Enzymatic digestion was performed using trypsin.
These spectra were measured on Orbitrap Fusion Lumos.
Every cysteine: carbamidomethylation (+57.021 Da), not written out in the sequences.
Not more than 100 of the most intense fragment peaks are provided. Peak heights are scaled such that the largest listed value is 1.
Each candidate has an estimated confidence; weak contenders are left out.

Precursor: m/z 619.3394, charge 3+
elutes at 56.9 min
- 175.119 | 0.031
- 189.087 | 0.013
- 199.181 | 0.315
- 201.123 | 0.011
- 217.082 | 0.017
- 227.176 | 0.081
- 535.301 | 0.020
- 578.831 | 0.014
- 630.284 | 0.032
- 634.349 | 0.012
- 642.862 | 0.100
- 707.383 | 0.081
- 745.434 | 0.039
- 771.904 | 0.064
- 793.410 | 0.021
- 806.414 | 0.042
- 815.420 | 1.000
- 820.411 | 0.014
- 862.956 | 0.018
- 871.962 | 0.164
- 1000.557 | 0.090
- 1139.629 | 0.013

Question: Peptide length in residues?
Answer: Its length is 16 residues.

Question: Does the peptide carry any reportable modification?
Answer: None.

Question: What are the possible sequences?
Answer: IISEEQRPGTPLFNVR
ID confidence: very strong

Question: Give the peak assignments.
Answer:
815.420  y14++
199.181  a2+
871.962  y15++
642.862  y11++
1000.557  y9+
707.383  y12++
227.176  b2+
771.904  y13++
806.414  y14-H2O++
745.434  y6+
175.119  y1+
535.301  y4+
862.956  y15-H2O++
217.082  internal SE
578.831  y10++
1139.629  y10-NH3+
189.087  internal SE-CO
634.349  y11-NH3++
201.123  internal IS

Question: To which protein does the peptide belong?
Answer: Elongation factor 2 (EHI_166810, B1N306), residues 786 to 801 (other genes whose proteins hold it: 2).

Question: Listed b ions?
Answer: b2.

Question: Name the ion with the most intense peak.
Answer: The peak at m/z 815.420 is the ion y14++, which here means the last 14 residues (SEEQRPGTPLFNVR), charge 2+.